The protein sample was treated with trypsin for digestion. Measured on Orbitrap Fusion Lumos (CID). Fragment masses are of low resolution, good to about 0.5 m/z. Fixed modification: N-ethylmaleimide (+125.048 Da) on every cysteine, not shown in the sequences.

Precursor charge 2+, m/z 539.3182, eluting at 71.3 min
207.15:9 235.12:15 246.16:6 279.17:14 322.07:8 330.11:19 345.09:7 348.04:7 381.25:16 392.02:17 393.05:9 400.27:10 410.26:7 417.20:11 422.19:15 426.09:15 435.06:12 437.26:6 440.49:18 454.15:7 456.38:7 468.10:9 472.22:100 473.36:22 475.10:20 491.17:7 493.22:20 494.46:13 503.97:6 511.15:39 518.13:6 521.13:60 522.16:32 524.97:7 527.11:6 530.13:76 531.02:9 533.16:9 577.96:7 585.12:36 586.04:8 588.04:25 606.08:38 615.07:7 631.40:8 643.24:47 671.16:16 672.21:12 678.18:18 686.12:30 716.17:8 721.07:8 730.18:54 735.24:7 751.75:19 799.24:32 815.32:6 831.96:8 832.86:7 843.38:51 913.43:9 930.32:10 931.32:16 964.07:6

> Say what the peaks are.
207.15 → a2
235.12 → b2
246.16 → y2
322.07 → y6^2
330.11 → b3-H2O
345.09 → y3
348.04 → b3
417.20 → b4-H2O
422.19 → y8^2
435.06 → b4
530.13 → precursor-H2O^2
643.24 → y6
716.17 → b7-NH3
730.18 → y7
815.32 → b8-NH3
843.38 → y8
913.43 → b9-H2O or y9-NH3
930.32 → y9
931.32 → b9

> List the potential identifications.
FSLSGLQVVK
Reliability: very strong

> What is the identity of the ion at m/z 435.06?
Peak at m/z 435.06, assigned b4: the first 4 residues (FSLS), charge 1+.